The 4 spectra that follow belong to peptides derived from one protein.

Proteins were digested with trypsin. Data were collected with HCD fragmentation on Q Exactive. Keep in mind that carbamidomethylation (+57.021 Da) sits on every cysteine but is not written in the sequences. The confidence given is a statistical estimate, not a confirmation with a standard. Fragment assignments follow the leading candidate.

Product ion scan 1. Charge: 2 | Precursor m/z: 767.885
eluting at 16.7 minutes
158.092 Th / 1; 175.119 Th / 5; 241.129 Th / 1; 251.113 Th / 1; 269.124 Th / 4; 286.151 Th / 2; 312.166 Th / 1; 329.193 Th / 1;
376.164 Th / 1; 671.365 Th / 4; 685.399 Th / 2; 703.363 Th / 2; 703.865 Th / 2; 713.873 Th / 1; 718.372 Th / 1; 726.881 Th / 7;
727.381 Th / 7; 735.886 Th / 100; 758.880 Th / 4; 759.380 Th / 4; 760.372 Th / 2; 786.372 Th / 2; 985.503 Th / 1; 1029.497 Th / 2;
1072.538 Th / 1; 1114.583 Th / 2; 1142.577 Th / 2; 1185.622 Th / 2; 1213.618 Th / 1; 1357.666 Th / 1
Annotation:
* 175.119 = y1 +R
* 703.363 = y13^2
* 286.151 = b2 +ER
* 786.372 = b7
* 1029.497 = b10 +ATA
* 1142.577 = b11 +I
* 1213.618 = b12 +A
* 158.092 = y1-17
* 329.193 = y3-64
* 376.164 = y3-17
* 685.399 = y7-64
* 985.503 = y10-64
* 1072.538 = y11-64
* 671.365 = y13-64^2
* 269.124 = b2-17
* 1114.583 = a11
* 1185.622 = a12
* 735.886 = p-64^2
* 758.880 = p-18^2
* 703.865 = y13^2 isotope
* 759.380 = p-18^2 isotope
Top candidate: ERLSGNEATAIAM[+15.9949]R
Certainty: confident
Lower-ranked matches: none

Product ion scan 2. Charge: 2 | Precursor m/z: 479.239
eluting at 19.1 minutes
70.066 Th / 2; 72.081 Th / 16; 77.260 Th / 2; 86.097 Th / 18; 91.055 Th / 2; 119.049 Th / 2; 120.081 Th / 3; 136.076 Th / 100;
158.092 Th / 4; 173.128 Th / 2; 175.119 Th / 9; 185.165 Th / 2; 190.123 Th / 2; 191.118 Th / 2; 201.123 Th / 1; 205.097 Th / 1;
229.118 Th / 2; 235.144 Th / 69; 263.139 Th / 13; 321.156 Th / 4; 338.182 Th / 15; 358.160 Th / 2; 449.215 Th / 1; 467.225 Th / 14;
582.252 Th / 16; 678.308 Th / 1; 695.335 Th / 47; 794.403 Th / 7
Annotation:
* 175.119 = y1 +R
* 338.182 = y2 +Y
* 467.225 = y3 +E
* 582.252 = y4 +D
* 695.335 = y5 +I
* 794.403 = y6 +V
* 263.139 = b2 +YV
* 158.092 = y1-17
* 321.156 = y2-17
* 449.215 = y3-18
* 678.308 = y5-17
* 235.144 = a2
* 201.123 = int ID-28
* 229.118 = int ID
* 358.160 = int IDE
* 72.081 = immonium V
* 86.097 = immonium L/I
* 136.076 = immonium Y
Top candidate: YVIDEYR
Certainty: confident
Lower-ranked matches: none

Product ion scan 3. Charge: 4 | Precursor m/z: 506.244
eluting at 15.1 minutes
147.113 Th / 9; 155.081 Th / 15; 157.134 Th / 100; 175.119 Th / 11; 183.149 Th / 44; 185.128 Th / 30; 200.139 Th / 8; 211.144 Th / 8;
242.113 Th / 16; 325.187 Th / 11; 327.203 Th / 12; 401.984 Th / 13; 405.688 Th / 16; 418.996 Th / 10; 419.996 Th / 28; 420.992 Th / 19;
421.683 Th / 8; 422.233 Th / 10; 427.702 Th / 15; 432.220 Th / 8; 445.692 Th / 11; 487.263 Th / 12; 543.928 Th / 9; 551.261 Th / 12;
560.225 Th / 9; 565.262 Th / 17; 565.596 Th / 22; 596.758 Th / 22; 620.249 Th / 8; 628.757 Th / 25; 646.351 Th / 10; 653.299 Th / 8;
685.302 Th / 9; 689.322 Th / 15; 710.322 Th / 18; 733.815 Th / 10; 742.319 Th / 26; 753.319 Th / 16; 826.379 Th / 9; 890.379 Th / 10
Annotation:
* 175.119 = y1 +R
* 551.261 = y5
* 753.319 = y7 +SD
* 890.379 = y8 +H
* 445.692 = y8^2
* 560.225 = y10^2 +ND
* 628.757 = y11^2 +H
* 685.302 = y12^2 +I
* 742.319 = y13^2 +N
* 565.262 = y15^3 +PI
* 185.128 = b2 +AL
* 487.263 = y5-64
* 689.322 = y7-64
* 826.379 = y8-64
* 596.758 = y11-64^2
* 620.249 = y11-17^2
* 653.299 = y12-64^2
* 710.322 = y13-64^2
* 157.134 = a2
* 155.081 = int GP
* 183.149 = int PI-28
* 211.144 = int PI
* 242.113 = int SGP
* 325.187 = int PIN
* 565.596 = y15^3 isotope
Top candidate: ALSGPINIHNDHSDTM[+15.9949]GAR
Certainty: confident
Lower-ranked matches: none

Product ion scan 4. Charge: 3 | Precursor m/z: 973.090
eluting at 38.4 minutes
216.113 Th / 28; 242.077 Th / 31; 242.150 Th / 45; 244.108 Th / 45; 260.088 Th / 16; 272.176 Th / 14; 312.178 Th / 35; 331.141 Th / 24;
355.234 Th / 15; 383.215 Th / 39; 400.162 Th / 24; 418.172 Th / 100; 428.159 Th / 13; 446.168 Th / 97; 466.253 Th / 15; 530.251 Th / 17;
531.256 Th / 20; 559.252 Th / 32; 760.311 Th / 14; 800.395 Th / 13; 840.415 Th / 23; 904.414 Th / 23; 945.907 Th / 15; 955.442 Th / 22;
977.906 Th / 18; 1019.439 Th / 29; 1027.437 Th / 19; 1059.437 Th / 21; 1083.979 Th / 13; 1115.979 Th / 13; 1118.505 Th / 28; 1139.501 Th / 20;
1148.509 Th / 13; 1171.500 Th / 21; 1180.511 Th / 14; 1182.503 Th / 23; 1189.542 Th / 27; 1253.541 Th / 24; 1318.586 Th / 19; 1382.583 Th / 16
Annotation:
* 312.178 = y2 +HR
* 383.215 = y3 +A
* 530.251 = y4 +M[+15.9949]
* 904.414 = y7 +NM[+15.9949]L
* 1019.439 = y8 +D
* 1182.503 = y9 +Y
* 1253.541 = y10 +A
* 1382.583 = y11 +E
* 977.906 = y16^2
* 1059.437 = y17^2 +Y
* 1115.979 = y18^2 +L
* 260.088 = b3 +DSG
* 446.168 = b4 +W
* 559.252 = b5 +I
* 800.395 = b7 +QL
* 466.253 = y4-64
* 840.415 = y7-64
* 955.442 = y8-64
* 1118.505 = y9-64
* 1189.542 = y10-64
* 1318.586 = y11-64
* 945.907 = y16-64^2
* 1027.437 = y17-64^2
* 1083.979 = y18-64^2
* 1171.500 = y19-17^2
* 242.077 = b3-18
* 428.159 = b4-18
* 418.172 = a4
* 531.256 = a5
* 216.113 = int GW-28
* 242.150 = int IQ
* 244.108 = int GW
* 331.141 = int SGW
* 355.234 = int IQL
Top candidate: DSGWIQLYSENNQEAYDNM[+15.9949]LM[+15.9949]AHR
Certainty: confident
Lower-ranked matches: none

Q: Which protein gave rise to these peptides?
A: Pyruvate flavodoxin/ferredoxin oxidoreductase domain protein (Cthe_2392, A3DI15, Acetivibrio thermocellus).

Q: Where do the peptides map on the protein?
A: ERLSGNEATAIAMR (5-18), ALSGPINIHNDHSDTMGAR (110-128), DSGWIQLYSENNQEAYDNMLMAHR (129-152), YVIDEYR (278-284).

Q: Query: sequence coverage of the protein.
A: 64 of 394 amino acid residues (16%).